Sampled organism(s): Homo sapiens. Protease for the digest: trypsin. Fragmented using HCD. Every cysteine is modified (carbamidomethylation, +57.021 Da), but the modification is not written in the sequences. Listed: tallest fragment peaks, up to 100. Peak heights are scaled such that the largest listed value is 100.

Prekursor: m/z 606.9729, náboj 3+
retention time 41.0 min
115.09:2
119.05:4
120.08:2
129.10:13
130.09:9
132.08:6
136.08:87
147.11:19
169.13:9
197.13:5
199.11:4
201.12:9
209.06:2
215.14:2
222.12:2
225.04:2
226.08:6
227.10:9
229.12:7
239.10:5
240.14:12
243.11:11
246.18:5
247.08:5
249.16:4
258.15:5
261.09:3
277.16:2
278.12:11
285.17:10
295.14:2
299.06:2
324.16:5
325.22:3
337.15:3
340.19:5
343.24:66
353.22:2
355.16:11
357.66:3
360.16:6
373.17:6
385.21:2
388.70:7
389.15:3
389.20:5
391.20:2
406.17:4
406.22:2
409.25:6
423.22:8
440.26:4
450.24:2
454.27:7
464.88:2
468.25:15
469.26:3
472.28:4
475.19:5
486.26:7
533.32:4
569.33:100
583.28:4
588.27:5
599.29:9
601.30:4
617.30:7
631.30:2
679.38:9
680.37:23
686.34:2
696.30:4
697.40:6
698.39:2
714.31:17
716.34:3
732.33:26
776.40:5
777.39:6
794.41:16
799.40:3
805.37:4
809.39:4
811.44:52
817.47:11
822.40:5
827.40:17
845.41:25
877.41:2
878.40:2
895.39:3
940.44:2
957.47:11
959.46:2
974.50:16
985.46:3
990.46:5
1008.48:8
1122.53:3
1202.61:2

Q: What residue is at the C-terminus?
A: Lysine, symbol K.

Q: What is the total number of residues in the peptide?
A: The peptide has 15 residues.

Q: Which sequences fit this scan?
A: EKDIMDLYNQPEPVK (prob. 99%)

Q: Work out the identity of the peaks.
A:
  129.10 y1-H2O
  130.09 y1-NH3
  136.08 imm(Y)
  147.11 y1
  169.13 int. PV-CO
  197.13 int. PV
  199.11 int. PE-CO
  201.12 int. DI-CO
  227.10 int. PE
  229.12 int. DI
  240.14 b2-H2O
  243.11 int. NQ
  246.18 y2
  247.08 int. MD
  249.16 int. LY-CO
  258.15 b2
  277.16 int. LY
  278.12 int. YN
  285.17 y5++
  324.16 int. PEP
  325.22 y3-H2O
  340.19 y6-H2O++
  343.24 y3
  355.16 b3-H2O
  357.66 b6-H2O++
  360.16 int. DIM
  373.17 b3
  391.20 int. LYN
  406.17 int. YNQ
  406.22 y7++
  423.22 int. PEPV
  454.27 y4-H2O
  468.25 b4-H2O
  472.28 y4
  475.19 int. DIMD
  486.26 b4
  569.33 y5
  599.29 b5-H2O
  601.30 p-NH3+++
  617.30 b5
  679.38 y6-H2O
  680.37 y6-NH3
  714.31 b6-H2O
  732.33 b6
  794.41 y7-NH3
  811.44 y7
  827.40 b7-H2O
  845.41 b7
  957.47 y8-NH3
  974.50 y8
  990.46 b8-H2O
  1008.48 b8
  1202.61 y10